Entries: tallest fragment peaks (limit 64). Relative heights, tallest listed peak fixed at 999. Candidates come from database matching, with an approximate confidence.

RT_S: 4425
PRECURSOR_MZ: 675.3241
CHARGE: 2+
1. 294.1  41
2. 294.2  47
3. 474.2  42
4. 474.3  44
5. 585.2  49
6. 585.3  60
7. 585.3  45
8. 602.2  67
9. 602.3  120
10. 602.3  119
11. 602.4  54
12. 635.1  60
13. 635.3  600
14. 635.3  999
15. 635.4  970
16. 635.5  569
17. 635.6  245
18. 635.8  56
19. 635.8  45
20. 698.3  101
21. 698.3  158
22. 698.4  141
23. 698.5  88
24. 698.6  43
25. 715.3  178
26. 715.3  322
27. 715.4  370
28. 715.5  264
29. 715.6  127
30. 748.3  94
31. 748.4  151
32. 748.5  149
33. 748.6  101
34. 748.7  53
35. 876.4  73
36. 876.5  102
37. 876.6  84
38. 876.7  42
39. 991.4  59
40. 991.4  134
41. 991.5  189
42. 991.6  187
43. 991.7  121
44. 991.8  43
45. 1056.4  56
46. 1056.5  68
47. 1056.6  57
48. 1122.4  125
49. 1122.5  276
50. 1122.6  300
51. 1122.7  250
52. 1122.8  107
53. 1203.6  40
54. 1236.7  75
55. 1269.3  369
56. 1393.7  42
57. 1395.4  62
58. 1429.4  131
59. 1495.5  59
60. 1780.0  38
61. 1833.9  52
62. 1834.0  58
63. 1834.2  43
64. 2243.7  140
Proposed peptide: INMDQIPEDFK
Probability correct: 0.99
Also possible: n/a
Modified residues: none
Calculated monoisotopic mass: 1348.6333 Da
Mass error: +0.3 ppm
Intensity explained: 27%
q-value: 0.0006
Termini: one end was not made by the enzyme
Stretches of unproven order: P7-D9
Annotated peaks: {"y2+": 294.2, "y5+": 635.3, "y6+": 748.4, "y7+": 876.5, "y8+": 991.5, "y9+": 1122.6, "y10+": 1236.7, "b4+": 474.3, "b5+": 602.3, "b6+": 715.4, "b9+": 1056.5, "b10+": 1203.6, "b5-NH3+": 585.3, "b6-NH3+": 698.3}

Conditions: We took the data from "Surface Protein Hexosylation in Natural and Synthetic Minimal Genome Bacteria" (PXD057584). Species in the dataset: Mycoplasmoides genitalium G37 and Mycoplasma mycoides subsp. capri str. GM12. Sample details: strain: JCVI-Syn3A; material: membrane-enriched cell fraction; genotype: synthetic minimal genome; medium: SP4 medium with 3 mg/mL maltose; time: stationary phase; extract: trypsin/Lys-C digest, C18 cleanup. The sample was digested using trypsin. Source instrument: LTQ Orbitrap Velos Pro. Fragment m/z values are accurate only to about 0.5.